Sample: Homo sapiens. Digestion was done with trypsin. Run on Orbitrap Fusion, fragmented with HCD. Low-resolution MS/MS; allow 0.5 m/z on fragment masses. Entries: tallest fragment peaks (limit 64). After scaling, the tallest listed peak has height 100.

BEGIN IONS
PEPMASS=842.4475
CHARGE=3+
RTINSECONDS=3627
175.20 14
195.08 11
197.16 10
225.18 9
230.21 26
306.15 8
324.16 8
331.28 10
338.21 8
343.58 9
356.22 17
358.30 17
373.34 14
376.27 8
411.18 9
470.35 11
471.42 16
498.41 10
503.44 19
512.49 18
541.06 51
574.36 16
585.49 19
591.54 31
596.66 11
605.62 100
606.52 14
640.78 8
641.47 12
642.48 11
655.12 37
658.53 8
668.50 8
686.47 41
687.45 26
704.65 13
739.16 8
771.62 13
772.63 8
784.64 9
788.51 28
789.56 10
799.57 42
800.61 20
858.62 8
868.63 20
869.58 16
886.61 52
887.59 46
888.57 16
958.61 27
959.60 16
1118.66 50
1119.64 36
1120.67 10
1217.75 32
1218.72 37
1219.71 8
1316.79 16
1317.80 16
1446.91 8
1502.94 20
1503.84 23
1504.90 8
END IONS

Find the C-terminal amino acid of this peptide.
That is arginine (R).

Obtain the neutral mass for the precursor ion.
First m/z − 1.00728, then × 3: 2524.321 Da.

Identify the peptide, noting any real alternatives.
[+229.1629]-QINTLSHGEVVC[+57.0215]AVTISNPTR
ID confidence: very high, 99%

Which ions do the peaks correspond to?
175.20 = y1 | 373.34 = y3 | 574.36 = y5 | 687.45 = y6 | 788.51 = y7 | 887.59 = y8 | 958.61 = y9 | 1118.66 = y10 | 1217.75 = y11 | 1316.79 = y12 | 1502.94 = y14 | 358.30 = b1 | 471.42 = b2 | 585.49 = b3 | 686.47 = b4 | 799.57 = b5 | 886.61 = b6 | 512.49 = b7 2+ | 541.06 = b8 2+ | 605.62 = b9 2+ | 655.12 = b10 2+ | 704.65 = b11 2+ | 784.64 = b12 2+ | 356.22 = y3-NH3 | 470.35 = y4-NH3 | 668.50 = b4-H2O | 868.63 = b6-H2O | 658.53 = a4 | 858.62 = a6 | 789.56 = y7 M+1 | 800.61 = b5 M+1 | 888.57 = y8 M+1 | 959.60 = y9 M+1 | 1119.64 = y10 M+1 | 1317.80 = y12 M+1 | 1503.84 = y14 M+1

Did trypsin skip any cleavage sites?
No, none.

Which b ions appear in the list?
b1, b2, b3, b4, b5, b6, b7, b8, b9, b10, b11 and b12.